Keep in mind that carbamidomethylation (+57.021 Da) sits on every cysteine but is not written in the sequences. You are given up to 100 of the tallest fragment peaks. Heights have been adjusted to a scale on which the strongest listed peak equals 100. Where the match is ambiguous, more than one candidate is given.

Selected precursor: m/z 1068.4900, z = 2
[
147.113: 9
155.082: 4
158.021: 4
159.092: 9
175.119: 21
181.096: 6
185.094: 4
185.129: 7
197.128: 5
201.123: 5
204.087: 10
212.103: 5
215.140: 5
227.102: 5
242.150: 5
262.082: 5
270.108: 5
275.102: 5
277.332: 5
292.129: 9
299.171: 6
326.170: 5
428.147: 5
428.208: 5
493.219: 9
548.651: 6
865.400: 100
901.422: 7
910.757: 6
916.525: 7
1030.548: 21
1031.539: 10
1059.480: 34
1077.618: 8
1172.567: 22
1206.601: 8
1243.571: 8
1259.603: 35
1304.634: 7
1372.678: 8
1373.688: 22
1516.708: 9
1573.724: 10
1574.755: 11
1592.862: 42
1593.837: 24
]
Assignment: FN[Deamidated]NWGGSLSLGHPFGATGCR
Match confidence: low
Next best: FNN[Deamidated]WGGSLSLGHPFGATGCR, low
Localization is not certain.
Protein: Trifunctional enzyme subunit beta, mitochondrial (HADHB, P55084); Protein positions: 417-436; Neutral mass: 2134.965 Da
Assignments (top candidate): 175.119: y1, 493.219: y4, 865.400: y8, 1059.480: y10, 1172.567: y11, 1259.603: y12, 1372.678: y13, 901.422: b18^2+, 201.123: internal SL, 159.092: W immonium

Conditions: Organism: Homo sapiens. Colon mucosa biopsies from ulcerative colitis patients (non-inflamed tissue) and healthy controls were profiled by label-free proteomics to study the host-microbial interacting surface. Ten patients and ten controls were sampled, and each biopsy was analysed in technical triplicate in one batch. Sample details: material: colon mucosa biopsy (sigmoid); clinical group: healthy control; method: nanoLC C18, Q Exactive Plus, positive DDA, label-free. The enzyme used for digestion was trypsin. Fragmentation was carried out by HCD.